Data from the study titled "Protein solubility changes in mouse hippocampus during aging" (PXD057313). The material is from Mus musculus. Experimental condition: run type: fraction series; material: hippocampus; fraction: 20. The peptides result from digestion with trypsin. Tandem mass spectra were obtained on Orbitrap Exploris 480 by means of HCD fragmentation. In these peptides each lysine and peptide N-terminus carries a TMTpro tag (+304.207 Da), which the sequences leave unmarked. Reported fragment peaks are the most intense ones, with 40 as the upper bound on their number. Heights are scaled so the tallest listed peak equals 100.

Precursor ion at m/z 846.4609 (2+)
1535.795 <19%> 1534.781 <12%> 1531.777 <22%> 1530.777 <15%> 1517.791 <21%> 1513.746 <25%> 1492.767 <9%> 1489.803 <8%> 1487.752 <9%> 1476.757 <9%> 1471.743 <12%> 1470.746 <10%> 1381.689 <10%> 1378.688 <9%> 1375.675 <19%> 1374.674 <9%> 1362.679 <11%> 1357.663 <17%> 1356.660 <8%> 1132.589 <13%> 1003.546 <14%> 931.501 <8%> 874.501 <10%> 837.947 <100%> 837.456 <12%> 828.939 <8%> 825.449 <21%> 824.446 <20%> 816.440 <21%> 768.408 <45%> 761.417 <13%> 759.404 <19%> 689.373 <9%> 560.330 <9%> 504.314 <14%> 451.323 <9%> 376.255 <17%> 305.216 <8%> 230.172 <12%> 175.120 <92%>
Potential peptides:
1) AQQELEEQTRR, 99%
PTMs: only the fixed ones
Theoretical neutral mass: 1690.8923 Da
Error: +8.8 ppm
Explained intensity: 50%
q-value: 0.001
Neutral mass: 1690.907 Da
Order not shown by the fragments: Q3-E4, Q8-R10
Fragment matches: 175.120: y(1) | 305.216: intact tag | 376.255: b(1) | 504.314: b(2) | 560.330: y(4) | 689.373: y(5) | 759.404: b(10)^2 | 761.417: b(4) | 837.456: precursor-H2O^2 | 837.947: precursor-NH3^2 | 874.501: b(5) | 931.501: y(7) | 1003.546: b(6) | 1132.589: b(7) | 1489.803: a(10) | 1517.791: b(10)